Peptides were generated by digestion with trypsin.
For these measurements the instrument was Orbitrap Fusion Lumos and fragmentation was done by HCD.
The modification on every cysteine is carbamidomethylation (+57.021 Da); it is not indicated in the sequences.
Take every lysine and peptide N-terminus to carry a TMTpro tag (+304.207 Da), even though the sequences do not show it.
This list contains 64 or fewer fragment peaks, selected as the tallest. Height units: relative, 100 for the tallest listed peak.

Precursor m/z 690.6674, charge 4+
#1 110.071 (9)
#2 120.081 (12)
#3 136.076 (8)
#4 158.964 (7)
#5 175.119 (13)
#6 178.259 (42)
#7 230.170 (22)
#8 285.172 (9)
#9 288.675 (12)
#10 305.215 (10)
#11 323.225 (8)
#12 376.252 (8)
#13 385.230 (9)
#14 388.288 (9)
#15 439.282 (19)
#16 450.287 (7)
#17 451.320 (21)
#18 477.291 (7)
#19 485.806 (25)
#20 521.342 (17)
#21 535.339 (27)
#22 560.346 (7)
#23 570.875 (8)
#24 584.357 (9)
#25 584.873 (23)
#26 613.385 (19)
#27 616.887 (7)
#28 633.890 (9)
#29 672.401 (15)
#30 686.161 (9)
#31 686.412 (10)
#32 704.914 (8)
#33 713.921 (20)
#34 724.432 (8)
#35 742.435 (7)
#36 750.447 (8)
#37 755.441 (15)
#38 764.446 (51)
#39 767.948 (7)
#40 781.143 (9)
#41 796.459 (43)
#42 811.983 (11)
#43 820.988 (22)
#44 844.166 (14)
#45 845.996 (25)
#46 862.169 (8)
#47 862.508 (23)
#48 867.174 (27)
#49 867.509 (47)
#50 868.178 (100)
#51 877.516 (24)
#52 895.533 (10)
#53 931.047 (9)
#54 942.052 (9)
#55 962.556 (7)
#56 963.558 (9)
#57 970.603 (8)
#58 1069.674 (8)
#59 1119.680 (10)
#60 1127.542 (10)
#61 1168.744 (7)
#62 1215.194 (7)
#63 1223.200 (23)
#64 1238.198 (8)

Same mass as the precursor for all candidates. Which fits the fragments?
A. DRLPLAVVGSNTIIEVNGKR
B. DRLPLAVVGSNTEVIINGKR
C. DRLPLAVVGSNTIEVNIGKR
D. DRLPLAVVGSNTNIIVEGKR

DRLPLAVVGSNTIIEVNGKR, listed as A. The matched b and y ions number 25 for A, 20 for B, 23 for C and 20 for D.

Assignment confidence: 0.99
Peak annotations: 175.119 is y1, 288.675 is b2^2+, 305.215 is tag ion, 385.230 is b4-NH3^2+, 439.282 is y5^2+, 450.287 is b5^2+, 477.291 is b6-NH3^2+, 485.806 is b6^2+, 535.339 is b7^2+, 560.346 is y7^2+, 584.873 is b8^2+, 613.385 is b9^2+, 616.887 is y8^2+, 672.401 is b3-NH3, 686.161 is precursor-H2O^4+, 686.412 is precursor-NH3^4+, 704.914 is b11-H2O^2+, 713.921 is b11^2+, 724.432 is y10^2+, 755.441 is b12-H2O^2+, 764.446 is b12^2+, 767.948 is y11^2+, 796.459 is y12^2+, 811.983 is b13-H2O^2+, 820.988 is b13^2+, 845.996 is y13^2+, 862.508 is b19^3+, 895.533 is y14^2+, 931.047 is y15^2+, 942.052 is b15^2+, 970.603 is b6, 1069.674 is b7, 1119.680 is y7, 1168.744 is b8